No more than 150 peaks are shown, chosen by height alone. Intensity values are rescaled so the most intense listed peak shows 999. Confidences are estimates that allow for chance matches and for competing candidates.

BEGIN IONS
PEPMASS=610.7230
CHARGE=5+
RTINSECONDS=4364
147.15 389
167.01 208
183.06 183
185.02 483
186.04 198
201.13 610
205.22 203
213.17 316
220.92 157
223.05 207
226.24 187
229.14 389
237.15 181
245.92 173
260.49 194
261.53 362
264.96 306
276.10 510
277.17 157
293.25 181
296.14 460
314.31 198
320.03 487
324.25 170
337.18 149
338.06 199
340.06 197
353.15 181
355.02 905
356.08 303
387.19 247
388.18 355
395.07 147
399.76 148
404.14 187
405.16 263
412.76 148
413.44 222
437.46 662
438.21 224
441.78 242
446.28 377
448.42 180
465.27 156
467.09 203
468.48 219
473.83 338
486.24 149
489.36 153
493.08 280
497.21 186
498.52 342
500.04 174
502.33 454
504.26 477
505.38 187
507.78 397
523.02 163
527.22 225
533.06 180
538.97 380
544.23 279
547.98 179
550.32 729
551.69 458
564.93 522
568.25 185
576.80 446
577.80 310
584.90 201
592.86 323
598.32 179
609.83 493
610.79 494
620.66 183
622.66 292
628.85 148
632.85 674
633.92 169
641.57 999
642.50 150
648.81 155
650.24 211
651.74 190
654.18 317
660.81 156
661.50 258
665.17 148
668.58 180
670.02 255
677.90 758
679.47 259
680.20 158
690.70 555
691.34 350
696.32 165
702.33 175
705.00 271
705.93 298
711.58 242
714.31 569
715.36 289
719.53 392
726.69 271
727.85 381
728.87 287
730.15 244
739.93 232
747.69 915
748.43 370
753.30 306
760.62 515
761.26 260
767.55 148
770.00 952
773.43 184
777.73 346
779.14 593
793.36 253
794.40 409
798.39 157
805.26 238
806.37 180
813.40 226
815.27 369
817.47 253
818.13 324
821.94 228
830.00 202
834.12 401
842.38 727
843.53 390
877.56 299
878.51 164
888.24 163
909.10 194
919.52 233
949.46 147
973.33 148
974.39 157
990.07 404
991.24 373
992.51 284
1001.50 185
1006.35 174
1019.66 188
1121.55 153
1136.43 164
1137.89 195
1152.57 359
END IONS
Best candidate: ISHVLPEEHPTNTTLVEYFKPIVEEK
Probability: 0.99
Alternative assignments: n/a
Mods: none | Elemental formula: C140H217N33O43 | Monoisotopic mass: 3048.5808 Da | Explained intensity: 18% | Protein match: TRAP transporter solute receptor, DctP family (HMPREF0389_00949, D6GQH4) | Position in protein: 38-63 | Measured neutral mass: 3048.579 Da
What each peak is: y1 (147.15); y2 (276.10); y3 (405.16); y4 (504.26); y6 (714.31); y7 (842.38); y9 (1152.57); b2 (201.13); b5 (550.32); b6++ (324.25); b12++ (677.90); b14++ (779.14); b17++ (949.46); y3-H2O (387.19); b2-H2O (183.06); b10-H2O (1121.55); y4-H2O or b13+++ (486.24); y4 13C (505.38); y6 13C (715.36); y7 13C (843.53)

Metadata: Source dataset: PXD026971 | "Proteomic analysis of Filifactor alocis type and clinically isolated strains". Organism(s): Filifactor alocis. Sample details: material: cells; medium: fastidious anaerobe agar; time: 3 days; extract: tryptic digest (PreOmics iST). Enzyme: trypsin. For these measurements the instrument was Orbitrap Fusion and fragmentation was done by HCD. MS2 resolution: low (0.5 m/z tolerance).